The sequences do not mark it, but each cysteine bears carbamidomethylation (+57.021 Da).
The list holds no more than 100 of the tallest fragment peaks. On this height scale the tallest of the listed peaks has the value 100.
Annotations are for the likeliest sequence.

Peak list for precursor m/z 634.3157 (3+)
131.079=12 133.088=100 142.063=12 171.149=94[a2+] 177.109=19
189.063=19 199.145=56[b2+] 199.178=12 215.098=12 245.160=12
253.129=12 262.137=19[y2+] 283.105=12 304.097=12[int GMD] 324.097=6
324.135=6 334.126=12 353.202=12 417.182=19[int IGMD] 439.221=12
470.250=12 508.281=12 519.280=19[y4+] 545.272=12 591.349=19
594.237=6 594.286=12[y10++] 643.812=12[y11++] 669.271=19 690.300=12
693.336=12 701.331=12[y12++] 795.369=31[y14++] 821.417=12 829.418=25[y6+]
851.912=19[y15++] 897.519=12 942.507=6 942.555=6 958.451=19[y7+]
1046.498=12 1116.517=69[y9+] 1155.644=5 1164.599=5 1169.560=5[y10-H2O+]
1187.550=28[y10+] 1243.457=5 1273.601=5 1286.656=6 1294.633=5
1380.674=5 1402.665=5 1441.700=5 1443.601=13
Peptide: VVIGMDVAASEFYKEDK (confidence 99%)
Mods: none | Elemental formula: C85H133N19O28S | Theoretical neutral mass: 1899.9288 Da | Precursor error: -1.9 ppm | Taxon: Cicer arietinum | Precursor neutral mass: 1899.925 Da | Residues the ladder does not order: G4-M5, A9-S10, F12-Y13, K14-E15, D16-K17

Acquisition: Source species: Cicer arietinum. Sample details: material: seed; extract: TiO2 phosphopeptide enrichment. Protease for the digest: trypsin. Tandem mass spectra were obtained on TripleTOF 6600.